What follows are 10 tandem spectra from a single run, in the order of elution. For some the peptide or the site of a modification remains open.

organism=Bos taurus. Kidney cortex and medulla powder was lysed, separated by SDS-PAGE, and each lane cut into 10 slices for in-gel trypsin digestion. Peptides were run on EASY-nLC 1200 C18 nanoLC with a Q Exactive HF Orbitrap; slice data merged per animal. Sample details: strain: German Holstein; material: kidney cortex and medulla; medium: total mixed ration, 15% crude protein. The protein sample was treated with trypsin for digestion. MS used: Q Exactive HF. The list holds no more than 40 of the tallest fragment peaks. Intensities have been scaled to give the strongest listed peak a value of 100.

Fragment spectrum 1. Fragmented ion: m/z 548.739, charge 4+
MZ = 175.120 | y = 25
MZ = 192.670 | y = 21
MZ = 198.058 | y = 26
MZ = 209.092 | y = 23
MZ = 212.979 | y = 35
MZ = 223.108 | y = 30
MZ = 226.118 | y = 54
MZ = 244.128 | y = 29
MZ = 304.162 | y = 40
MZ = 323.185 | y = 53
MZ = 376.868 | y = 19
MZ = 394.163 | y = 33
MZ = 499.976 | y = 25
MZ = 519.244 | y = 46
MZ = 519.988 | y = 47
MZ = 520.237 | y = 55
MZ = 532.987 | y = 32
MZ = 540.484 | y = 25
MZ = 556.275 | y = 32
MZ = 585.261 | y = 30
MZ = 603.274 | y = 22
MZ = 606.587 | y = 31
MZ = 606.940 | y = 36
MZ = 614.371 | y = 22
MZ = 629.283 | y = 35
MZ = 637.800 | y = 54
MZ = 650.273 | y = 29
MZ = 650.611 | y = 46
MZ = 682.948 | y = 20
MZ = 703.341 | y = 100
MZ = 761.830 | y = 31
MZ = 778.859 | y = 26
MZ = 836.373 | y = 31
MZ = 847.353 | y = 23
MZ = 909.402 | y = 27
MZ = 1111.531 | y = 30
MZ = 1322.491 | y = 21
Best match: DKMM[Oxidation]N[Deamidated]GSHYSYSENRVEK
Est. probability: 45%
Alternatives: DKM[Oxidation]MN[Deamidated]GSHYSYSENRVEK - 25%
Peak assignments (first sequence):
m/z 226.118: b2-18
m/z 244.128: b2
m/z 323.185: y5^2
m/z 519.244: y13^3
m/z 556.275: y9^2
m/z 606.587: y15^3
m/z 629.283: y10-17^2
m/z 637.800: y10^2
m/z 650.273: y16^3
m/z 650.611: y16^3+i
m/z 1111.531: y9

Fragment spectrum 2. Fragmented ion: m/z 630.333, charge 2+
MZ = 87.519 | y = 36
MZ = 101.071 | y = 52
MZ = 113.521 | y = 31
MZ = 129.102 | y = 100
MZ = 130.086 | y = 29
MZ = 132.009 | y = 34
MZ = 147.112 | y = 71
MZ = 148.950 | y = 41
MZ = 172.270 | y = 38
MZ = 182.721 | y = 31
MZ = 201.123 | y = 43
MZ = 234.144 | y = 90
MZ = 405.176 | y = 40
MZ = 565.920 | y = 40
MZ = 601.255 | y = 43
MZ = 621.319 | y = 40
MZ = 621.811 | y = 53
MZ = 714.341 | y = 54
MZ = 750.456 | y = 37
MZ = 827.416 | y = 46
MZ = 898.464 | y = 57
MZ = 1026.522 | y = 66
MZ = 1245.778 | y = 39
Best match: [Formyl]-ASREEILAQSK
Est. probability: 75%
Alternatives: AS[Formyl]REEILAQSK - 5%
Peak assignments (first sequence):
m/z 101.071: imm Q
m/z 129.102: y1-18
m/z 130.086: y1-17
m/z 147.112: y1
m/z 234.144: y2
m/z 601.255: b5
m/z 621.319: precursor-18^2
m/z 621.811: precursor-17^2
m/z 714.341: b6
m/z 827.416: b7
m/z 898.464: b8
m/z 1026.522: b9

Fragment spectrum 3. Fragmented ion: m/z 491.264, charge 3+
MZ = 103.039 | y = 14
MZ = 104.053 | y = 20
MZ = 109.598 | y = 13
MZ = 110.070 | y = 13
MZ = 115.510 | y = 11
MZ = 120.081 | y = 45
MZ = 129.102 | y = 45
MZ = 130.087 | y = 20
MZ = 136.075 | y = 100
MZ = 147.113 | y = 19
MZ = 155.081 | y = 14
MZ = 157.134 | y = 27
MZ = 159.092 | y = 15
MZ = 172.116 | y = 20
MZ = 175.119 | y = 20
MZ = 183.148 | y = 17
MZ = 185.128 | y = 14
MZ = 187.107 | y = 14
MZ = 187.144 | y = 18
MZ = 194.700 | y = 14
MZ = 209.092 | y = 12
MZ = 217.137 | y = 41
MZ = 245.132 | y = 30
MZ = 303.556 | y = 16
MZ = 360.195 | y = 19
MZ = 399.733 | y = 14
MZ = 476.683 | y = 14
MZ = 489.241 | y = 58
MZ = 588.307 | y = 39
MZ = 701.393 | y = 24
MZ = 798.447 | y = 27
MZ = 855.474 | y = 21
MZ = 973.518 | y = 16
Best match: MLVSGQGPLVENAR at M+1
Est. probability: 99%
Peak assignments:
m/z 104.053: imm M
m/z 175.119: y1
m/z 217.137: a2
m/z 245.132: b2
m/z 360.195: y3
m/z 399.733: y7^2
m/z 489.241: y4
m/z 588.307: y5
m/z 701.393: y6
m/z 798.447: y7
m/z 855.474: y8

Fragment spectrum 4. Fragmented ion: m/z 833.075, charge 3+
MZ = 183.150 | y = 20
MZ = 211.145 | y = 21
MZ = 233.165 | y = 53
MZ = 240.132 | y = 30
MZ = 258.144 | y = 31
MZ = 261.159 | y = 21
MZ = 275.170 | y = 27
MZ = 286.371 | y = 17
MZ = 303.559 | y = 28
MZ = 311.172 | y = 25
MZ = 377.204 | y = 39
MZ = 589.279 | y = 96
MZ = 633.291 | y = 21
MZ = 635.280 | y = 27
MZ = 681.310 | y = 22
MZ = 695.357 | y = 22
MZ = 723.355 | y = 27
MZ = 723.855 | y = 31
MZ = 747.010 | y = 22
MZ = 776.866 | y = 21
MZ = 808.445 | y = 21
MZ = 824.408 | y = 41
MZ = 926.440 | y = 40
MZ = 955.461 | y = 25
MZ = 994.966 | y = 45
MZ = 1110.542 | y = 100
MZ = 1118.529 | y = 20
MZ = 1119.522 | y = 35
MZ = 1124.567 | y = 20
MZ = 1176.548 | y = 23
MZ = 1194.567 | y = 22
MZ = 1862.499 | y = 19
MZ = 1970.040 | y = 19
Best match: EKNQDHSALQNLYM[Oxidation]LSSTVSSK at M+1
Est. probability: 90%
Peak assignments:
m/z 240.132: b2-18
m/z 258.144: b2
m/z 633.291: b11^2
m/z 681.310: b12-17^2
m/z 695.357: y7
m/z 808.445: y8
m/z 955.461: y9
m/z 1118.529: y10
m/z 1119.522: y10+i

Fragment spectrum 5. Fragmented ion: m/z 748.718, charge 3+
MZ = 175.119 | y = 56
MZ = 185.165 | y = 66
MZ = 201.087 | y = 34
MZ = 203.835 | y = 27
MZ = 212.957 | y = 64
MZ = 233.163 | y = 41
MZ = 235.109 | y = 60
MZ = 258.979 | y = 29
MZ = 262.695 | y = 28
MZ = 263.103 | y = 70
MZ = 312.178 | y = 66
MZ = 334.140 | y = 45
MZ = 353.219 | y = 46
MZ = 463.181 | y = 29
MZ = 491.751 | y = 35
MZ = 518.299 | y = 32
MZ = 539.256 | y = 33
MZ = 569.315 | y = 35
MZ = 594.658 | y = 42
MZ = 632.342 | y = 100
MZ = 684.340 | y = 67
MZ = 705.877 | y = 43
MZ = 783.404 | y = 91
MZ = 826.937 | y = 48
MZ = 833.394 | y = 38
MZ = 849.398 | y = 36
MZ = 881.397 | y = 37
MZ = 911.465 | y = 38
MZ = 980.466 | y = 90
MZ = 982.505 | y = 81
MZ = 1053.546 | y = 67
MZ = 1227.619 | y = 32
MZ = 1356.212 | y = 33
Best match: DFAEKELFPIAAQVDKEHR at M+1
Est. probability: 99%
Peak assignments:
m/z 175.119: y1
m/z 201.087: int(AE)
m/z 235.109: a2
m/z 263.103: b2
m/z 312.178: y2
m/z 334.140: b3
m/z 353.219: int(PIAA)
m/z 463.181: b4
m/z 491.751: y8^2
m/z 518.299: int(KELF)
m/z 539.256: b9^2
m/z 569.315: y4
m/z 632.342: y11^2
m/z 684.340: y5
m/z 705.877: y12^2
m/z 783.404: y6
m/z 826.937: y14^2
m/z 833.394: b7
m/z 911.465: y7
m/z 980.466: b8
m/z 982.505: y8
m/z 1053.546: y9

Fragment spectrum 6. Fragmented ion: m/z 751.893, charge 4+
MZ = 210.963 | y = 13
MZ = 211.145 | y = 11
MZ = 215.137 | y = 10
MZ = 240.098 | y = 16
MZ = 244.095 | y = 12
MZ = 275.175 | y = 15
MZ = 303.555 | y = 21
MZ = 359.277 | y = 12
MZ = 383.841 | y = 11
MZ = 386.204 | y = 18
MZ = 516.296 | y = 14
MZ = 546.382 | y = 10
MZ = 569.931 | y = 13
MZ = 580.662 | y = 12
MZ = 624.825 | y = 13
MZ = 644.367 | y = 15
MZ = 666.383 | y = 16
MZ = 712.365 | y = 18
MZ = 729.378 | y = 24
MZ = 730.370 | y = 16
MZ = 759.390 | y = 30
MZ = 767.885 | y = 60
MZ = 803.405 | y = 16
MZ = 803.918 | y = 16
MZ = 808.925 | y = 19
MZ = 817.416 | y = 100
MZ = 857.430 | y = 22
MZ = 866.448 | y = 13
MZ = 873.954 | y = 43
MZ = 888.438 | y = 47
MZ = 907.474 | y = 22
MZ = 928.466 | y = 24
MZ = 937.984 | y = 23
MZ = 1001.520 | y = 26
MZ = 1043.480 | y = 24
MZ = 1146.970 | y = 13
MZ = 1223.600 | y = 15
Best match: LLQDKNEQAAHSAQVIQQLEDQLQQK at M+1
Est. probability: 90%
Peak assignments:
m/z 275.175: y2
m/z 386.204: y3-17
m/z 624.825: b11^2
m/z 644.367: y5
m/z 759.390: y6
m/z 767.885: b14^2
m/z 817.416: b15^2
m/z 873.954: b16^2
m/z 888.438: y7
m/z 937.984: b17^2
m/z 1001.520: y8

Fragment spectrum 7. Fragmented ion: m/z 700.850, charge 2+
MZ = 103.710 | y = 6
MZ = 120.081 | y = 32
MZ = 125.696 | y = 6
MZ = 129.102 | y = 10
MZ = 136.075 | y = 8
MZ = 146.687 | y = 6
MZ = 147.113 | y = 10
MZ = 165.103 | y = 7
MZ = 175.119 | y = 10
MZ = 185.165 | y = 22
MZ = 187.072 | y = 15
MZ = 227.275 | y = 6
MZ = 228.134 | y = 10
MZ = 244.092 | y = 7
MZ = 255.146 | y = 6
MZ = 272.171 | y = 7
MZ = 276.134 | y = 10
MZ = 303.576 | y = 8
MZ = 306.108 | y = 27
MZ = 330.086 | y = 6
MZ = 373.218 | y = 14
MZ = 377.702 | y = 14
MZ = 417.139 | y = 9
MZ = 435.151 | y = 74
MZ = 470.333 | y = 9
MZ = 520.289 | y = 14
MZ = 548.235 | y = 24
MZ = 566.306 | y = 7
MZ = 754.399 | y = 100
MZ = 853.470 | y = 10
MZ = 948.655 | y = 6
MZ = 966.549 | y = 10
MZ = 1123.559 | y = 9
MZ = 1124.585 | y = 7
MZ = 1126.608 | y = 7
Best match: [Formyl]-YGGELVPHFPTR
Est. probability: 90%
Peak assignments:
m/z 120.081: imm F
m/z 136.075: imm Y
m/z 175.119: y1
m/z 187.072: int(GE)
m/z 244.092: int(GGE)
m/z 306.108: b3
m/z 373.218: y3
m/z 377.702: y6^2
m/z 417.139: b4-18
m/z 435.151: b4
m/z 520.289: y4
m/z 548.235: b5
m/z 754.399: y6
m/z 853.470: y7
m/z 966.549: y8

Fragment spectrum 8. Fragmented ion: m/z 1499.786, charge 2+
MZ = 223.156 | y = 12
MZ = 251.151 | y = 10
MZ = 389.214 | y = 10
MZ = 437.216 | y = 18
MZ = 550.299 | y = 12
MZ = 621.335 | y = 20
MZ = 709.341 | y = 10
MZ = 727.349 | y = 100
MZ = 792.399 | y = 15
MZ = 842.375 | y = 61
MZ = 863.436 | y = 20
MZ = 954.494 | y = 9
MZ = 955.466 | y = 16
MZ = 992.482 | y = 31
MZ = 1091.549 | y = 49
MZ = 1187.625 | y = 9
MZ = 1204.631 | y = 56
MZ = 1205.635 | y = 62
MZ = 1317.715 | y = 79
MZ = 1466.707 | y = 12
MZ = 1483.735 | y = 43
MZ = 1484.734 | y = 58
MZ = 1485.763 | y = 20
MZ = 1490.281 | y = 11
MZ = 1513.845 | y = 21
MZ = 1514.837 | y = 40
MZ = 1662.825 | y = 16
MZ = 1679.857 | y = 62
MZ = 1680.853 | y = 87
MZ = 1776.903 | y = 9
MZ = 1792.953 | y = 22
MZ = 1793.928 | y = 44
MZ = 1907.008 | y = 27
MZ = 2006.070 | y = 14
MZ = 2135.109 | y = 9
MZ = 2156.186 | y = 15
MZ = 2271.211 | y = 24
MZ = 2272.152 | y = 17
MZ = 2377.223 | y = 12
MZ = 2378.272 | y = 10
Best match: HIADLAGNAEVILPVPAFNVIN[Deamidated]GGSHAGNK at M+2
Est. probability: 90%
Peak assignments:
m/z 223.156: a2
m/z 251.151: b2
m/z 389.214: y4
m/z 437.216: b4
m/z 550.299: b5
m/z 621.335: b6
m/z 709.341: y8-18
m/z 727.349: y8
m/z 792.399: b8
m/z 842.375: y9
m/z 863.436: b9
m/z 955.466: y10
m/z 992.482: b10
m/z 1091.549: b11
m/z 1204.631: b12
m/z 1205.635: b12+i
m/z 1317.715: b13
m/z 1466.707: y15-17
m/z 1483.735: y15
m/z 1484.734: y15+i
m/z 1490.281: precursor-17^2
m/z 1513.845: b15
m/z 1514.837: b15+i
m/z 1662.825: y17-17
m/z 1679.857: y17
m/z 1680.853: y17+i
m/z 1792.953: y18

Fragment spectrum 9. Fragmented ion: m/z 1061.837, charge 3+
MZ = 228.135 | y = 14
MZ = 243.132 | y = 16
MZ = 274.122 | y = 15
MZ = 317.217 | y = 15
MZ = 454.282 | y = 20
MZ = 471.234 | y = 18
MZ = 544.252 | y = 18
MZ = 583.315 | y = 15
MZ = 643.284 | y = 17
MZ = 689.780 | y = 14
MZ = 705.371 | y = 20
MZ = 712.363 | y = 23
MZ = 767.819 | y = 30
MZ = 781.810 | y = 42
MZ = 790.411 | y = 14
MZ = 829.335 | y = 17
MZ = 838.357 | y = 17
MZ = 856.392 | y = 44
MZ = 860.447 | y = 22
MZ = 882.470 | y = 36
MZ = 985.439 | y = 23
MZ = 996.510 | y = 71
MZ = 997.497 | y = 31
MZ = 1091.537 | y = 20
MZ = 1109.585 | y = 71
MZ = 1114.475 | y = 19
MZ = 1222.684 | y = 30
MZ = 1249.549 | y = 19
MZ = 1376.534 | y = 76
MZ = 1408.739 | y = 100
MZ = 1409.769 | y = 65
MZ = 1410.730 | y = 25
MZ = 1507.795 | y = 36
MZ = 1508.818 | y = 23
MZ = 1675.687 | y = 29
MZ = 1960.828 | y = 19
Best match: HGLYGDNVEEM[Oxidation]DWLVGEILNAVEEHGLK at M+1
Est. probability: 90%
Peak assignments:
m/z 228.135: int(LN)
m/z 243.132: int(EI)
m/z 317.217: y3
m/z 454.282: y4
m/z 471.234: b4
m/z 583.315: y5
m/z 643.284: b6
m/z 712.363: y6
m/z 781.810: b13^2
m/z 829.335: b14-18^2
m/z 838.357: b14^2
m/z 856.392: b8
m/z 882.470: y8
m/z 985.439: b9
m/z 996.510: y9
m/z 1109.585: y10
m/z 1114.475: b10
m/z 1222.684: y11
m/z 1376.534: b12
m/z 1408.739: y13
m/z 1507.795: y14
m/z 1675.687: b14
m/z 1960.828: b17

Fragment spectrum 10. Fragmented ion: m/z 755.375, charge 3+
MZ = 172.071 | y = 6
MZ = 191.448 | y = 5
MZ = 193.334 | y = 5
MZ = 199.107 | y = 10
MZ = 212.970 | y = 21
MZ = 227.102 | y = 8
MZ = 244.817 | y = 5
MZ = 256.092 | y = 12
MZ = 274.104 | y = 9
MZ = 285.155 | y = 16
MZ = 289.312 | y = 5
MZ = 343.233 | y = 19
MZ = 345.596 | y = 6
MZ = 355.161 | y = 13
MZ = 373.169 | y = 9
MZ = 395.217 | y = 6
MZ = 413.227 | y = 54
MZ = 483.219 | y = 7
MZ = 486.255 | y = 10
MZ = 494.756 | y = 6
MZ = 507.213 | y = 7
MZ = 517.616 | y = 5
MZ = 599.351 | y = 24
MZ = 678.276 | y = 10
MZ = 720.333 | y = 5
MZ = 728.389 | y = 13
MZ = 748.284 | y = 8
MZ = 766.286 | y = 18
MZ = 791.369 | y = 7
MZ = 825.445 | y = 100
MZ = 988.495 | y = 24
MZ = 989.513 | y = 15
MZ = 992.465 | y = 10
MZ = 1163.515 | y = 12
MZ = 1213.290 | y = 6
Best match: DGTVLC[Trioxidation]ELINGLYPEGQAPVK
Est. probability: 85%
Peak assignments:
m/z 172.071: int(NG)
m/z 199.107: int(PE-28)
m/z 227.102: int(PE)
m/z 256.092: b3-18
m/z 274.104: b3
m/z 285.155: int(ING)
m/z 343.233: y3
m/z 355.161: b4-18
m/z 373.169: b4
m/z 413.227: y8^2
m/z 483.219: int(PEGQA)
m/z 486.255: b5
m/z 494.756: y9^2
m/z 507.213: int(LC[Trioxidation]EL)
m/z 599.351: y6
m/z 728.389: y7
m/z 748.284: b7-18
m/z 766.286: b7
m/z 825.445: y8
m/z 988.495: y9
m/z 992.465: b9
m/z 1163.515: b11